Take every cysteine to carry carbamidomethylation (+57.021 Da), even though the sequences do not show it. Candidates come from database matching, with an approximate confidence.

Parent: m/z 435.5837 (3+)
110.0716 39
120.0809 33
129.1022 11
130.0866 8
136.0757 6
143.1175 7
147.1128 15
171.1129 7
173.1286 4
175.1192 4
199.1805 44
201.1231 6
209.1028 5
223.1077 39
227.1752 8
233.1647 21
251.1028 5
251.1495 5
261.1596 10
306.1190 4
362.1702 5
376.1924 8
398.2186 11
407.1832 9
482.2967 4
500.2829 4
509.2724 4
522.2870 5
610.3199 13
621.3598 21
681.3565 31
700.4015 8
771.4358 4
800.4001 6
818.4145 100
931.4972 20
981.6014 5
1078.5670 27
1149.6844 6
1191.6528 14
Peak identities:
147.1128: y1 +K
509.2724: y5
610.3199: y6 +T
681.3565: y7 +A
818.4145: y8 +H
931.4972: y9 +L
1078.5670: y10 +F
1191.6528: y11 +I
227.1752: b2 +LI
129.1022: y1-18
130.0866: y1-17
800.4001: y8-18
199.1805: a2
209.1028: internal HA
233.1647: internal IF-28
251.1495: internal LH
261.1596: internal IF
398.2186: internal FLH
110.0716: immonium H
120.0809: immonium F
Best match: LIFLHATTGGFK
Confidence: high
Modifications: none
Molecular formula: C63H97N15O15
Monoisotopic mass: 1303.7289 Da
Error: +0.3 ppm
Matched intensity: 72%
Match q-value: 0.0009

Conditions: Source species: Arabidopsis thaliana. Sample details: strain: Col-0; material: root; treatment: biotin 150 µM, 1 h; extract: streptavidin pull-down of biotinylated proteins. Digestion was done with trypsin. For these measurements the instrument was Q Exactive HF. Multiply charged fragments may be listed at their singly charged m/z, since the data were charge-deconvoluted.